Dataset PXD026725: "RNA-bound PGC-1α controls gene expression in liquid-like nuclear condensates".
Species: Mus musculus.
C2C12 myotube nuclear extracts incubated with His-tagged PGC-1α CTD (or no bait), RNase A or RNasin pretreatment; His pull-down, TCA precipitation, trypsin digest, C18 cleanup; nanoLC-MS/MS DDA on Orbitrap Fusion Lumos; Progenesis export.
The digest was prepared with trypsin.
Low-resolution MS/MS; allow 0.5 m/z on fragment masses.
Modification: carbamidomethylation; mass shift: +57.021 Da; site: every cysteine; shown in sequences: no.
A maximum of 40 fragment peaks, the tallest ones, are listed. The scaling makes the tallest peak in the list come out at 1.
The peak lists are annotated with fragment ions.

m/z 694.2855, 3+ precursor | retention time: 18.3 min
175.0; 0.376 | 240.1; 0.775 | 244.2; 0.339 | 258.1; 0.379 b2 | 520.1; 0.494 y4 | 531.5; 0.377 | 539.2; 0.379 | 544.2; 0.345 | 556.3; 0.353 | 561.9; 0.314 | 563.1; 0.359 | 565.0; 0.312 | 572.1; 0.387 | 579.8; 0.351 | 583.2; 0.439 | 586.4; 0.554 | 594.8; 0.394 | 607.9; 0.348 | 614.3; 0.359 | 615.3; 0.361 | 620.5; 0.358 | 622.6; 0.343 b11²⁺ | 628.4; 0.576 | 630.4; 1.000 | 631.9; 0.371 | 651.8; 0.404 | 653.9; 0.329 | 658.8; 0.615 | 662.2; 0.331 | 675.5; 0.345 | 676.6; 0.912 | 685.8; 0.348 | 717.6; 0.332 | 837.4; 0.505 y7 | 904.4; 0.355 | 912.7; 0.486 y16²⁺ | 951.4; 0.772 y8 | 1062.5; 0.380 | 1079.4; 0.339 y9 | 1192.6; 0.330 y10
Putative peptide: EQGSDEDKLQNSDDDEEK
P(correct): 90%
Mods: none
Chemical formula: C80H125N23O42
Precursor mass error: -0.3 ppm
Backbone bonds with an ion: 6 of 17
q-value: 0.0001
Source protein: RNA polymerase-associated protein LEO1 (Leo1, Q5XJE5)
Protein positions: 168-185
Measured neutral mass: 2079.835 Da
Residues the ladder does not order: E1-Q2, G3-K8, S12-D14, D15-K18